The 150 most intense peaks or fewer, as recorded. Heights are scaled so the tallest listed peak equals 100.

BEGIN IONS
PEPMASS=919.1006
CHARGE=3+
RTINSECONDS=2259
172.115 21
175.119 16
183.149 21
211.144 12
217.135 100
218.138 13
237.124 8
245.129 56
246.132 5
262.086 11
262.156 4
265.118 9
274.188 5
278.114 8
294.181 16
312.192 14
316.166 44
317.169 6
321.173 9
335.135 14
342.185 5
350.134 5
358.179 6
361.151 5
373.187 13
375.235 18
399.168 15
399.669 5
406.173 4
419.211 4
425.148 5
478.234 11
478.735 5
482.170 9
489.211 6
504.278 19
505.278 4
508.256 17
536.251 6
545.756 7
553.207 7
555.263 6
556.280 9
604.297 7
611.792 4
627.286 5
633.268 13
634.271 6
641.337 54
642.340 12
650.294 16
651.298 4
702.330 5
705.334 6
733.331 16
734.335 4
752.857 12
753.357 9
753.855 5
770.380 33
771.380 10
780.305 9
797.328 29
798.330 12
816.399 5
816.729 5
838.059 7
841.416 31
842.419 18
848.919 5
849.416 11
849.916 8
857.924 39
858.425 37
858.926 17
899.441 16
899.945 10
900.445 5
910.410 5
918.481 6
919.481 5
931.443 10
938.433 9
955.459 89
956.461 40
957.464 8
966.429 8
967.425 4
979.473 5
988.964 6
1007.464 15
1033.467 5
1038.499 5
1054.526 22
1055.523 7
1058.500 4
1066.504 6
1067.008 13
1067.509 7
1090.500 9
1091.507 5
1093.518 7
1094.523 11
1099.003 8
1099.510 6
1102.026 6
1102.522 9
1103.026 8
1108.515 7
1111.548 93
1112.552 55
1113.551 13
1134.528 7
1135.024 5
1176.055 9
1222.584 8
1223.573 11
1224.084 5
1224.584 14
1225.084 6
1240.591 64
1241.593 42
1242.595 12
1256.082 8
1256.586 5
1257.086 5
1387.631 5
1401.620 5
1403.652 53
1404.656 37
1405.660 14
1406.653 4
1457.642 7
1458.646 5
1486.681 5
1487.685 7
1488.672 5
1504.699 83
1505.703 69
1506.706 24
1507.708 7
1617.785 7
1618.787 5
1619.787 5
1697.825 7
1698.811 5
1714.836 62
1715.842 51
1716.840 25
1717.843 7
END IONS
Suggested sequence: MLPFAGYNM[Oxidation]PITYEGVNAEHETVR (confidence 98%)
Modifications: oxidation on M9; Protein's organism: Flavobacterium johnsoniae; Measured neutral mass: 2754.280 Da; Order not shown by the fragments: M1-L2, F4-N8
Annotated peaks: 175.119 = y1 | 274.188 = y2 | 375.235 = y3 | 504.278 = y4 | 641.337 = y5 | 321.173 = y5²⁺ | 770.380 = y6 | 841.416 = y7 | 955.459 = y8 | 478.234 = y8²⁺ | 1054.526 = y9 | 1111.548 = y10 | 556.280 = y10²⁺ | 1240.591 = y11 | 1403.652 = y12 | 702.330 = y12²⁺ | 1504.699 = y13 | 752.857 = y13²⁺ | 1617.785 = y14 | 1714.836 = y15 | 857.924 = y15²⁺ | 931.443 = y16²⁺ | 1256.082 = y22²⁺ | 245.129 = b2 | 342.185 = b3 | 938.433 = y8-NH3 | 1094.523 = y10-NH3 | 1222.584 = y11-H2O | 1223.573 = y11-NH3 | 611.792 = y11-H2O²⁺ | 1486.681 = y13-H2O | 1487.685 = y13-NH3 | 1697.825 = y15-NH3 | 848.919 = y15-H2O²⁺ | 849.416 = y15-NH3²⁺ | 899.441 = y16-CH4SO²⁺ | 1224.084 = y22-CH4SO²⁺ | 217.135 = a2 | 183.149 = int LP-CO | 211.144 = int LP | 237.124 = int TY-CO | 262.086 = int NM[Oxidation] | 265.118 = int TY | 278.114 = int YN | 294.181 = int PIT-H2O | 312.192 = int PIT | 316.166 = int PFA | 335.135 = int GYN | 350.134 = int YEG | 358.179 = int M[Oxidation]PI | 373.187 = int PFAG | 406.173 = int AGYN | 425.148 = int YNM[Oxidation] | 482.170 = int GYNM[Oxidation] | 536.251 = int PFAGY | 604.297 = int PITYE | 650.294 = int PFAGYN | 218.138 = a2 M+1 | 246.132 = b2 M+1 | 317.169 = int PFA M+1 | 478.735 = y8²⁺ M+1 | 505.278 = y4 M+1 | 642.340 = y5 M+1 | 651.298 = int PFAGYN M+1 | 753.357 = y13²⁺ M+1 | 753.855 = y13²⁺ M+2 | 771.380 = y6 M+1 | 842.419 = y7 M+1 | 849.916 = y15-NH3²⁺ M+1 | 858.425 = y15²⁺ M+1 | 858.926 = y15²⁺ M+2 | 899.945 = y16-CH4SO²⁺ M+1 | 900.445 = y16-CH4SO²⁺ M+2 | 956.461 = y8 M+1 | 957.464 = y8 M+2 | 1055.523 = y9 M+1 | 1112.552 = y10 M+1 | 1113.551 = y10 M+2 | 1224.584 = y11-NH3 M+1 | 1241.593 = y11 M+1 | 1242.595 = y11 M+2 | 1256.586 = y22²⁺ M+1 | 1257.086 = y22²⁺ M+2 | 1404.656 = y12 M+1 | 1405.660 = y12 M+2 | 1406.653 = y12 M+3 | 1505.703 = y13 M+1 | 1506.706 = y13 M+2 | 1507.708 = y13 M+3 | 1618.787 = y14 M+1 | 1619.787 = y14 M+2 | 1715.842 = y15 M+1 | 1716.840 = y15 M+2 | 1717.843 = y15 M+3

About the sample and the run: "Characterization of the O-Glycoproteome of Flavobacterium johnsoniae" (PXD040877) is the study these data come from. This sample is of Flavobacterium johnsoniae UW101 origin. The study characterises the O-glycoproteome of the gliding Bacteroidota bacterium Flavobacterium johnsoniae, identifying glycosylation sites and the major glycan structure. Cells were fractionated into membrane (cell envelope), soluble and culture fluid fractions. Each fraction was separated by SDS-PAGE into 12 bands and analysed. Experimental condition: strain: UW101; extract: SDS-PAGE gel bands, trypsin digest. Proteins were cut into peptides with trypsin. For these measurements the instrument was Orbitrap Fusion Lumos.